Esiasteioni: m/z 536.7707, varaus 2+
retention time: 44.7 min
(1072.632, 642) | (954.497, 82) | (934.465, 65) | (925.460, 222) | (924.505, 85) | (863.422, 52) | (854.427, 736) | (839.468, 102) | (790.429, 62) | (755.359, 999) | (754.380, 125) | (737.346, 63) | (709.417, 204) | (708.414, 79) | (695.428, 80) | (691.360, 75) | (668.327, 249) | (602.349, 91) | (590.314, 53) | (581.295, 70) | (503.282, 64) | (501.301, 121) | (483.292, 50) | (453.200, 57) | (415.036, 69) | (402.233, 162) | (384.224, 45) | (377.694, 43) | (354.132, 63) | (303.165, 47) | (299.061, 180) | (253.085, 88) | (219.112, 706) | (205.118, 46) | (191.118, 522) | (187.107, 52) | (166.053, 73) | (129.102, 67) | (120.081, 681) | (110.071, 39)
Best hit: FAVSSKVTSM(+15.99)
Reliability: confident, 99%
Alternative assignments: none found
PTMs: oxidation on M10
Calculated monoisotopic mass: 1071.5270 Da
Explained intensity: 67%
Taxon: Homo sapiens
Order taken from the database: none
Peak identities:
120.081  F immonium
166.053  y1
187.107  int. VS
191.118  a2
219.112  b2
253.085  y2
303.165  int. SSK
354.132  y3
402.233  int. VSSK
453.200  y4
581.295  y5
668.327  y6
691.360  y7-CH4SO
737.346  y7-H2O
755.359  y7
790.429  y8-CH4SO
854.427  y8
925.460  y9

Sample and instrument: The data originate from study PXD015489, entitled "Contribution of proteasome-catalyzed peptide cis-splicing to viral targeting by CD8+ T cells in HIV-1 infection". The sample was taken from Homo sapiens. The sample: strain: CD4.221 HLA-C*03:03 transfectant; material: B cell line cells; treatment: HIV-1 NL4-3 infection; extract: HLA class I-bound peptides (W6/32 immunoprecipitation). Protease digestion: not performed. The data come from Orbitrap Fusion Lumos.